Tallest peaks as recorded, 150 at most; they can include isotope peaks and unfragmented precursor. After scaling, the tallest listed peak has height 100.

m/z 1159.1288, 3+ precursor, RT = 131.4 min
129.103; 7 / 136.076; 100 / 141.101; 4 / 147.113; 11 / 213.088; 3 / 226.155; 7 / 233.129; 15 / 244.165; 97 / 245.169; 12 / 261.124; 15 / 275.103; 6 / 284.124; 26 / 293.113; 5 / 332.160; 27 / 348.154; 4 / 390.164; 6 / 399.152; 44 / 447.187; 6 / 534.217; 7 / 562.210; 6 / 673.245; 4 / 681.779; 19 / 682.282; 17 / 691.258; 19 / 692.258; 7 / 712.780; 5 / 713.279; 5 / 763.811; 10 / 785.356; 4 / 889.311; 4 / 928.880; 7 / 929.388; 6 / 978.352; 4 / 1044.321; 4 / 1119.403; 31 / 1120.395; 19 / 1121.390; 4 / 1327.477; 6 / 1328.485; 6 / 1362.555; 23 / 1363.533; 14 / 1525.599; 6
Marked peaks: 147.113 -> y1 +K, 244.165 -> y2 +P, 785.356 -> y7, 1362.555 -> y12, 681.779 -> y12^2+, 1525.599 -> y13 +Y, 928.880 -> y16^2+ +PYA, 293.113 -> b2 +[+42.0106]-SY, 390.164 -> b3 +P, 691.258 -> b6 +ADD, 129.103 -> y1-H2O, 226.155 -> y2-H2O, 275.103 -> b2-H2O, 673.245 -> b6-H2O, 213.088 -> int DP, 233.129 -> int YP-CO, 261.124 -> int YP, 284.124 -> int PAD, 332.160 -> int YPA, 348.154 -> int YPS, 399.152 -> int PADD, 447.187 -> int YPAD, 562.210 -> int PADDY, 136.076 -> imm(Y), 245.169 -> y2 13C, 682.282 -> y12^2+ 13C, 692.258 -> b6 13C, 929.388 -> y16^2+ 13C
Proposed peptide: [+42.0106]-SYPADDYESEAAYDPYAYPSDYDMHTGDPK
Estimated confidence: 90%
Other candidates: n/a
Calculated mass: 3474.3670 Da | Precursor mass error: -0.7 ppm | Share of listed intensity explained: 81% | Bonds covered: 9 of 29 | Protein: Eukaryotic translation initiation factor 3 subunit L (EIF3L, Q9Y262) | Location: 2-31 | Organism: Homo sapiens

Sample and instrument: Biological source: Homo sapiens. Sample conditions: strain: U2OS; material: cells. Enzyme: trypsin. Instrument = Q Exactive.